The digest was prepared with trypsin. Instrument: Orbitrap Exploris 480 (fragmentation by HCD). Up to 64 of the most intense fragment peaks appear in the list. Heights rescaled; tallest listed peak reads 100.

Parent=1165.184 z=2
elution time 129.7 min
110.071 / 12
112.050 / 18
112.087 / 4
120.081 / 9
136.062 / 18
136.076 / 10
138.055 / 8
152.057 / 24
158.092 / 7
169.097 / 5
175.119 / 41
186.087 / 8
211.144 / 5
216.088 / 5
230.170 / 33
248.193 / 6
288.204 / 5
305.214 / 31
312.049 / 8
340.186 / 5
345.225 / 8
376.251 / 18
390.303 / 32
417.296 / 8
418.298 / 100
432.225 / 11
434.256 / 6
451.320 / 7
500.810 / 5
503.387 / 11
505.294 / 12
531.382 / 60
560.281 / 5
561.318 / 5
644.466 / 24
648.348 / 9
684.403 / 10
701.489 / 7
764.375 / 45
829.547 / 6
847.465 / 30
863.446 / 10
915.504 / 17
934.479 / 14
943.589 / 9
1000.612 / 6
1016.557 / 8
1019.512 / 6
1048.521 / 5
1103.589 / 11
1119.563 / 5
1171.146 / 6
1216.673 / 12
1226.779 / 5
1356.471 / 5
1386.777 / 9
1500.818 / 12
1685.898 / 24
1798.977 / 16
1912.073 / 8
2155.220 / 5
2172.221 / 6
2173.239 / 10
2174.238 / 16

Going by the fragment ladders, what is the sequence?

For precursor m/z 1165.184 and charge 2+: neutral mass 2328.353 Da.

The y ions, taken from the C-terminus, build up from water plus a proton (19.018):
y1 175.119: +156.101 = R
y2 288.204: +113.085 = L/I
y4 561.318: +273.114 = a gap that may be C(+57.02) + L/I, or S + W (this step gives no order)
y5 648.348: +87.030 = S
y(n) 915.504: +267.156 = a stretch that the mass alone does not identify
y(n) 1016.557: +101.053 = T
y(n) 1103.589: +87.032 = S
y(n) 1216.673: +113.084 = L/I
y(n) 1386.777: +170.104 = a gap that may be A + V, or G + L/I (this step gives no order)
y(n) 1500.818: +114.041 = N
y(n) 1685.898: +185.080 = a gap that may be A + N, or G + Q (this step gives no order)
y(n) 1798.977: +113.079 = L/I
y(n) 1912.073: +113.096 = L/I
MH+ exceeds the last y ion by 417.29, corresponding to L/I with the terminal +304.21

b series, reading in from the N-terminus, initial value a proton (1.007):
b1 418.298: +417.291 = L/I with the terminal +304.21
b2 531.382: +113.084 = L/I
b3 644.466: +113.084 = L/I
b4 701.489: +57.023 = G
b5 829.547: +128.058 = Q
b6 943.589: +114.042 = N
b7 1000.612: +57.023 = G
b9 1226.779: +226.167 = tentatively L/I + L/I

The complement of y 1216.673 lies 113.08 from b 1000.612: L/I

What the steps support is [TMTpro]-LLLGQNGLLST[267.156 Da]S[273.114 Da]LR; they leave the rest open. I and L are not distinguished.

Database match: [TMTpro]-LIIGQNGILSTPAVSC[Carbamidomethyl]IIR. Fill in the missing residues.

- PAV: calculated 267.158, observed 267.156
- C[Carbamidomethyl]I: calculated 273.115, observed 273.114
The peptide's calculated mass is 2328.352 Da.

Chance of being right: 0.99
Identified fragments:
ion	m/z
y1	175.12
y2	288.20
y4	561.32
y5	648.35
y8	915.50
y9	1016.56
y10	1103.59
y11	1216.67
y13	1386.78
y14	1500.82
y16	1685.90
y17	1798.98
y18	1912.07
b1	418.30
b2	531.38
b3	644.47
b4	701.49
b5	829.55
b6	943.59
b7	1000.61
b9	1226.78
y1-17	158.09
a1	390.30
a2	503.39
internal PA	169.10
internal GQ	186.09
imm R-17	112.09
whole tag	305.21